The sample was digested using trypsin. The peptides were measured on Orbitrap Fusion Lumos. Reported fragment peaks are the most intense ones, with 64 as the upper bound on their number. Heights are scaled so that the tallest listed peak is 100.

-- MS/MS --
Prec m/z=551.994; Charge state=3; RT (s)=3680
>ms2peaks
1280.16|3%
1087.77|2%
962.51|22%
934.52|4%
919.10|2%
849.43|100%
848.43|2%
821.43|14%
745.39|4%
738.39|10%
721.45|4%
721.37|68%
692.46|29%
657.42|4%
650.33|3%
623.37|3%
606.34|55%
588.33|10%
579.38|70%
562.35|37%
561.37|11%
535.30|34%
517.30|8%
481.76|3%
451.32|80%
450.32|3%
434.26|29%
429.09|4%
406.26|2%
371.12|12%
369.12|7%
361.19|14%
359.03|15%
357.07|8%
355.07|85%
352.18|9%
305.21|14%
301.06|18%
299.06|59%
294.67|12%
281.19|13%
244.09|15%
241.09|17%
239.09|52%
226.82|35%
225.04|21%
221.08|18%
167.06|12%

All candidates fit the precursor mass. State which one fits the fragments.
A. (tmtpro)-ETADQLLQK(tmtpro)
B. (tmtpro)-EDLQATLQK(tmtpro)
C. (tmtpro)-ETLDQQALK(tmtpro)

Candidate A, (tmtpro)-ETADQLLQK(tmtpro). The counts of b and y ions that match are 9 for A, 5 for B and 3 for C.

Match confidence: 99%
Ions assigned: 849.43 [b5], 451.32 [y1], 579.38 [y2], 721.37 [b4], 606.34 [b3], 562.35 [y2-17], 535.30 [b2], 434.26 [b1], 692.46 [y3], 962.51 [b6], 244.09 [int DQ], 305.21 [whole tag], 821.43 [a5], 561.37 [y2-18], 588.33 [b3-18], 517.30 [b2-18], 934.52 [a6], 406.26 [a1]